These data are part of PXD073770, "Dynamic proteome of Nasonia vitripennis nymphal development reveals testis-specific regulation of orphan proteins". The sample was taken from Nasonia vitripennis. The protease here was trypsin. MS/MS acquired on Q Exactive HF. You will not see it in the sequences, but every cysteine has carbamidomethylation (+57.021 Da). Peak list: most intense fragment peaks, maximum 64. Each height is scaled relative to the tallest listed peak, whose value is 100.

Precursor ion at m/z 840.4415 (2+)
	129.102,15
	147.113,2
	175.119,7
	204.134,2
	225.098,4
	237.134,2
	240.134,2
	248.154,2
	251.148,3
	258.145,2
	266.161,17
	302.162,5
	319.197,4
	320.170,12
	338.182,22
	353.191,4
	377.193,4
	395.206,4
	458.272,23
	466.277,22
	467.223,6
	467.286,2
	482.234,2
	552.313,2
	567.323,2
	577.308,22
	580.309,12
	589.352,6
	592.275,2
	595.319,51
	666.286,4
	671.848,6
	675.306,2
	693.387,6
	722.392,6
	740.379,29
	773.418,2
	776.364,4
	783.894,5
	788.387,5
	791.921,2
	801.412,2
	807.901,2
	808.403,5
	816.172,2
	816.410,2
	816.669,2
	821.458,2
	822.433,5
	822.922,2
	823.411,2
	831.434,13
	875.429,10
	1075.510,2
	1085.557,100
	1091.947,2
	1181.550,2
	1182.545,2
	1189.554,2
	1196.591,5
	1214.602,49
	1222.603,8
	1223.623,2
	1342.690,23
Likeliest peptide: LSHKEPISSQDSPVR, 0.99
Calculated mass: 1678.8638 Da
Share of listed intensity explained: 76%
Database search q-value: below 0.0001
Protein's organism: Nasonia vitripennis
Observed mass: 1678.868 Da
Assignments:
1085.557,y10
595.319,b5
1214.602,y11
740.379,y13 2+
458.272,y4
1342.690,y12
466.277,b4
338.182,b3
577.308,b5-H2O
266.161,internal HK
831.434,precursor-H2O 2+
320.170,b3-H2O
1222.603,b11
175.119,y1
671.848,y12 2+
1196.591,y11-H2O
783.894,y14 2+
788.387,y7
377.193,internal HKE-H2O
225.098,internal SH
353.191,internal SHK
395.206,internal HKE
567.323,a5
240.134,internal KE-H2O
258.145,internal KE
482.234,internal SHKE